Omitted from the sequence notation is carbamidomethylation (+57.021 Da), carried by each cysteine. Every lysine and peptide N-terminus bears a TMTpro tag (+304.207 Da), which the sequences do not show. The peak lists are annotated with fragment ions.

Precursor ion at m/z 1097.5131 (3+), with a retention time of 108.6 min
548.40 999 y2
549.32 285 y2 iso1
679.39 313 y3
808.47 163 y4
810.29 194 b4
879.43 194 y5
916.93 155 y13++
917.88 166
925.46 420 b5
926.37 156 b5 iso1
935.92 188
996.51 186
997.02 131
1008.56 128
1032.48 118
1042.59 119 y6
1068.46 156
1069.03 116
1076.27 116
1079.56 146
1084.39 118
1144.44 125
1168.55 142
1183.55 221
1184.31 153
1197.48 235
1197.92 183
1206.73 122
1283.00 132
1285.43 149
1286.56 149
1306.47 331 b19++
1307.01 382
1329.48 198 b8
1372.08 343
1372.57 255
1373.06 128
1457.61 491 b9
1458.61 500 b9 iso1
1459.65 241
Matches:
- DFGWDPCFQPDGYEQTYAEMPK via the M+1 peak, 50%
- DFGWDPCFQ[Deamidated]PDGYEQTYAEMPK, 30%
- DFGWDPCFQPDGYEQ[Deamidated]TYAEMPK, 5%
Protein match: Inosine triphosphatase (ITPA, A0A5F7ZC08) | Protein positions: 169-190 | Observed mass: 3289.517 Da (M+1 peak)

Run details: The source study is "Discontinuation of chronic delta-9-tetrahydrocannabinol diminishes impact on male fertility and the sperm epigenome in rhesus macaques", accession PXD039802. Sample: Macaca mulatta. The sample: run type: fraction series; material: seminal fluid; mixed conditions: pre-THC, moderate THC, heavy THC and post-discontinuation samples plus pooled reference. The digestion used trypsin. The experiment used Orbitrap Fusion as its mass spectrometer. Fragment tolerance: 0.5 m/z.